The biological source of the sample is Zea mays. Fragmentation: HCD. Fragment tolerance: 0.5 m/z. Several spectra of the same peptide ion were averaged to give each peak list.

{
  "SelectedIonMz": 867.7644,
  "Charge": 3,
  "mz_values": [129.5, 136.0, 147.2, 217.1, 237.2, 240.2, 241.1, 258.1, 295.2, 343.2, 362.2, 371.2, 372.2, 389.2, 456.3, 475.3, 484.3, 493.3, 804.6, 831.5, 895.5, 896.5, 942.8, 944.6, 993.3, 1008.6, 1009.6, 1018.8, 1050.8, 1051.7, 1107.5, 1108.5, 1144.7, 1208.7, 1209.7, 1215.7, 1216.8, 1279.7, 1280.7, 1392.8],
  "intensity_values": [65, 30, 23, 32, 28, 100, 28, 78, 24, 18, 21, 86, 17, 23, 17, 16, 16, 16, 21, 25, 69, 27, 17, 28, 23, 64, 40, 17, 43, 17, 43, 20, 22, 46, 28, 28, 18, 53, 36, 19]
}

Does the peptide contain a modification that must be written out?
Yes. Present: oxidation on M18.

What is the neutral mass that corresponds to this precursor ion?
With 1.00728 as the proton mass, (m/z − 1.00728) × 3 = 2600.271 Da.

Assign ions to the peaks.
y1 +K 147.2
y4 +EAK 475.3
y8 895.5
y9 +L 1008.6
y11 +TV 1208.7
y12 +A 1279.7
y13 +L 1392.8
y15^2 +NT 804.6
y17^2 +YL 942.8
y18^2 +T 993.3
y19^2 +D 1050.8
b2 +EQ 258.1
b3 +M 389.2
b2-H2O 240.2
b3-H2O 371.2
b4-H2O 484.3
y20^2 or y10 1107.5
imm(Y) 136.0
y8+i 896.5
y9+i 1009.6
y12+i 1280.7

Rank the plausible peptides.
EQMIDTYLNTLATVLGSM(ox)EEAKK (99%)

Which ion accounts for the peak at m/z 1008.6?
Ion y9 is the peak at m/z 1008.6: the last 9 residues (LGSMEEAKK), charge 1+.

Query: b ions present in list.
b2 and b3.

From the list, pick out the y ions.
y1, y4, y8, y9, y11, y12, y13, y15, y17, y18 and y19.